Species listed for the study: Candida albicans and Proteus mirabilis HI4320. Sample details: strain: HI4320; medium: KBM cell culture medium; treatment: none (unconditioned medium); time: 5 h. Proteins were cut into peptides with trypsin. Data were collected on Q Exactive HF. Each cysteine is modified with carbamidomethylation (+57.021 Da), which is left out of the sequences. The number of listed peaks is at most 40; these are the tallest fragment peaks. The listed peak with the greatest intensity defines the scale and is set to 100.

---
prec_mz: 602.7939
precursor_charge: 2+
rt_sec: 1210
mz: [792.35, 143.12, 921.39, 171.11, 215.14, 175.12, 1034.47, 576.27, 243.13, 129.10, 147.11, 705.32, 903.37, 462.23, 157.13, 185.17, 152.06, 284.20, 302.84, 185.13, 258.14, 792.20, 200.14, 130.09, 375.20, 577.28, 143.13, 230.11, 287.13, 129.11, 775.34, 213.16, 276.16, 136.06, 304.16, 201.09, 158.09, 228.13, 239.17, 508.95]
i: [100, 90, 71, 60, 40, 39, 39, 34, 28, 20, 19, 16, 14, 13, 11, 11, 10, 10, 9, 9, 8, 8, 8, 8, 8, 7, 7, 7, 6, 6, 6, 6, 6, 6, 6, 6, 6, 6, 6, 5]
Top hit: AVIESENSAER
Confidence: 99%
Could also be: none in contention
Modifications: none
Theoretical neutral mass: 1203.5731 Da
Precursor error: +0.1 ppm
Share of listed intensity explained: 78%
Backbone bonds with an ion: 9 of 10
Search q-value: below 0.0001
Protein: 30S ribosomal protein S1 (rpsA, B4ET27)
Organism: Proteus mirabilis
Measured neutral mass: 1203.573 Da
Residues the ladder does not order: A1-V2
Marked peaks: y7+ (792.35), a2+ (143.12), y8+ (921.39), b2+ (171.11), internal IE-CO (215.14), y1+ (175.12), y9+ (1034.47), y5+ (576.27), internal IE (243.13), y6+ (705.32), y8-H2O+ (903.37), y4+ (462.23), internal VI-CO (185.17), b3+ (284.20), y3+ (375.20), y2-NH3+ (287.13), imm. R (129.11), internal VI (213.16), y2+ (304.16), internal AE (201.09), y1-NH3+ (158.09)